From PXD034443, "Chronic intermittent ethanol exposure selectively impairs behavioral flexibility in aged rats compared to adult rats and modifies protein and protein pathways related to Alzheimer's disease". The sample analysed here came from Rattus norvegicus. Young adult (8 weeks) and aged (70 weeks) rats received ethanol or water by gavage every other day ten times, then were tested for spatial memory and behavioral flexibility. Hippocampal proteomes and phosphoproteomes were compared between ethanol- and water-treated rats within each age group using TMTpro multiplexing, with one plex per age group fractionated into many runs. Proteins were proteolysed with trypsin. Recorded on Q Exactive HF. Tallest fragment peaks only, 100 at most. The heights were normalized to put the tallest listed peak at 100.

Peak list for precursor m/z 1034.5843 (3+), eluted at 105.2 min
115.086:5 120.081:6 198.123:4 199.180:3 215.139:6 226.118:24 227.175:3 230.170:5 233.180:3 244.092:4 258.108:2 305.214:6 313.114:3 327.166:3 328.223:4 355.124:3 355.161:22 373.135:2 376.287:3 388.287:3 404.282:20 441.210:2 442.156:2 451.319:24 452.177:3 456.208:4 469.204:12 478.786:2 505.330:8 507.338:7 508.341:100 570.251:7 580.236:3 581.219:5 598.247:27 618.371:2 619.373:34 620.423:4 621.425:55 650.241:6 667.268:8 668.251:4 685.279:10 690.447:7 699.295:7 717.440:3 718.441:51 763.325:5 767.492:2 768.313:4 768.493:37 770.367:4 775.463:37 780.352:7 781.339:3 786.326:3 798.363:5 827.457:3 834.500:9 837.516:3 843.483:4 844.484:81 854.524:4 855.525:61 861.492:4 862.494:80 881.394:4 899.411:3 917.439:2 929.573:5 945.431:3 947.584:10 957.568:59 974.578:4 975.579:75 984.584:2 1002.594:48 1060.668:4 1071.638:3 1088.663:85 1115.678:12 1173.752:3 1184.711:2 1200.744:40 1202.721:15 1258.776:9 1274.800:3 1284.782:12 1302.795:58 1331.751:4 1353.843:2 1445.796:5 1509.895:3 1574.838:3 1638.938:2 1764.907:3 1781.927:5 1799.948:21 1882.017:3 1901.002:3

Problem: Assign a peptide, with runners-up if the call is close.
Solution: [+304.2071]-VTNVGSLLLTPQENESLFSFLGK[+304.2071], secure, 99%

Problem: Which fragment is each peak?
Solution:
y2 508.341
b8 1088.663
b6-H2O 844.484
b6 862.494
b7 975.579
y5 855.525
b7-H2O 957.568
b10 1302.795
y3 621.425
b4 718.441
y6 1002.594
b5 775.463
y4 768.493
b3 619.373
int. PQENE 598.247
int. PQ 226.118
y1 451.319
int. PQE 355.161
y13 1799.948
b1 404.282
b10-H2O 1284.782
int. PQEN 469.204
y7 1115.678
a7 947.584
int. PQENES 685.279
a6 834.500
b2 505.330
a4 690.447
int. LT 215.139
imm. F 120.081
intact tag 305.214
y10 1445.796
y13-H2O 1781.927
int. EN 244.092
y9 1331.751
int. LLT 328.223
int. TPQE 456.208
a8 1060.668
int. PQ-CO 198.123
int. LL 227.175
a10 1274.800
int. TPQ 327.166
a1 376.287
b8-NH3 1071.638
b15-H2O 1882.017
y14 1901.002
int. LL-CO 199.180
y11 1574.838
b12-H2O 1509.895
y5-H2O 837.516
int. ENE-H2O 355.124
y6-H2O 984.584
b9-NH3 1184.711
b13-H2O 1638.938
int. ENE 373.135
int. QE 258.108

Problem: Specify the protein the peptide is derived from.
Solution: Actin nucleation-promoting factor WASL (Wasl, O08816), residues 11 to 33.

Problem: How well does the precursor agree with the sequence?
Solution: We calculate m/z 1034.5841, so the error is +0.2 ppm.